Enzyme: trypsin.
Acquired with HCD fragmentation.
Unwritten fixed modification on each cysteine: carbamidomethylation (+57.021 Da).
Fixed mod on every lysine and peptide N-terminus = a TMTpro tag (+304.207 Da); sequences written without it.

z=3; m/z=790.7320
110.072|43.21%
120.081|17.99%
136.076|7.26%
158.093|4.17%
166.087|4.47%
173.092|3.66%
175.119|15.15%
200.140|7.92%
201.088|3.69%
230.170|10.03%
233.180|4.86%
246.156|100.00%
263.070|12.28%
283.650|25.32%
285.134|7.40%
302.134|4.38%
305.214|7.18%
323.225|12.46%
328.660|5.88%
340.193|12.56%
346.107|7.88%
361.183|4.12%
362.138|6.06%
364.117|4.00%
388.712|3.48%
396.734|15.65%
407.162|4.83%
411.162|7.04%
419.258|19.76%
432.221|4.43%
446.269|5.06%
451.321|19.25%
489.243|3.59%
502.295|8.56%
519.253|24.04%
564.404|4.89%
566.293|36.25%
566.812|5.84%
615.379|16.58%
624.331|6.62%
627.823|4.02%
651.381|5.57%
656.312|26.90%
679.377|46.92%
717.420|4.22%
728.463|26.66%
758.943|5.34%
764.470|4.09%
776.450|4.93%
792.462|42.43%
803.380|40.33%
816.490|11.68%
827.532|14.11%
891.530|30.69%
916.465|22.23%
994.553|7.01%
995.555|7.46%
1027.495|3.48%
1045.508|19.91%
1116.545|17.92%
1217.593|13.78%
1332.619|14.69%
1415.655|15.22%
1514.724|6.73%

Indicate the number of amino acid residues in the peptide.
18 amino acid residues.

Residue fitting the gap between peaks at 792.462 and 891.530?
gap=99.068; residue=valine (V); residue mass=99.068

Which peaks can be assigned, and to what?
imm H = 110.072 | imm F = 120.081 | y1-NH3 = 158.093 | TA internal = 173.092 | y1 = 175.119 | AE internal = 201.088 | y2 = 246.156 | M[+15.9949]D internal = 263.070 | FH internal = 285.134 | TAE internal = 302.134 | tag ion = 305.214 | y6++ = 328.660 | M[+15.9949]DT-H2O internal = 346.107 | y3 = 361.183 | VM[+15.9949]D internal = 362.138 | M[+15.9949]DT internal = 364.117 | HSAD internal = 411.162 | b1 = 419.258 | y4 = 432.221 | b2-CH4SO = 502.295 | y5 = 519.253 | b2 = 566.293 | b3-CH4SO = 615.379 | a3 = 651.381 | y6 = 656.312 | b3 = 679.377 | b4-CH4SO = 728.463 | a4 = 764.470 | b4 = 792.462 | y7 = 803.380 | b5-CH4SO = 827.532 | b5 = 891.530 | y8 = 916.465 | y9-H2O = 1027.495 | y9 = 1045.508 | y10 = 1116.545 | y11 = 1217.593 | y12 = 1332.619 | y13-CH4SO = 1415.655 | y14-CH4SO = 1514.724

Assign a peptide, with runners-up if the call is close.
NM[+15.9949]LLVM[+15.9949]DTAEIFHSADAR - 99%

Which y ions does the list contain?
y1, y2, y3, y4, y5, y6, y7, y8, y9, y10, y11 and y12.

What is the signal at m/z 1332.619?
The peak at m/z 1332.619 is the ion y12, which here means the last 12 residues (DTAEIFHSADAR), charge 1+.

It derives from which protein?
Golgi-specific brefeldin A-resistance guanine nucleotide exchange factor 1 (GBF1, Q92538, Homo sapiens), residues 1674 to 1691.

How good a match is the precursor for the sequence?
Theory gives m/z 790.7299; the error is then +2.6 ppm.